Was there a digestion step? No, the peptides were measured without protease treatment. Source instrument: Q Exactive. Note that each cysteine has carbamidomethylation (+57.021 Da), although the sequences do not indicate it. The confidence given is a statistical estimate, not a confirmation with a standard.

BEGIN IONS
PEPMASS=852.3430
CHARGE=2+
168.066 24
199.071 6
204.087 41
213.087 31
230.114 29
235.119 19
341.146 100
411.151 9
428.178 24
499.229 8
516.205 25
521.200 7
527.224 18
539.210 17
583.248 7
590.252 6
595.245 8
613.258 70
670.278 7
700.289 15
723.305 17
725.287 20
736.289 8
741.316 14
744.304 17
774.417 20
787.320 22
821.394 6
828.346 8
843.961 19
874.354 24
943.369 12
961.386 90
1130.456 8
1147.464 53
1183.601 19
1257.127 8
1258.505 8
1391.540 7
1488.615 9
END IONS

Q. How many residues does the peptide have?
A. Residue count: 16.

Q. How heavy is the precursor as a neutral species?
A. 1702.671 Da, i.e. (m/z − 1.00728) × 2.

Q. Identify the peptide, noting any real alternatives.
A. ESPDQWSSSSPHSASD
How sure: 0.99

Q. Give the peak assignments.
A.
199.071,b2-H2O
213.087,int(PD)
235.119,int(PH)
341.146,int(PDQ)
411.151,b4-H2O
428.178,int(SPDQ)
516.205,y5
527.224,int(PDQW)
539.210,b5-H2O
595.245,y6-H2O
613.258,y6
700.289,y7
725.287,b6-H2O
744.304,y14++
787.320,y8
874.354,y9
943.369,y10-H2O
961.386,y10
1147.464,y11
1258.505,y12-NH3

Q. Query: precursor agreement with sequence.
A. The calculated m/z is 852.3426, so the error is +0.4 ppm.

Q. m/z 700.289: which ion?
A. m/z 700.289 is due to y7, that is, the last 7 residues (SPHSASD), charge 1+.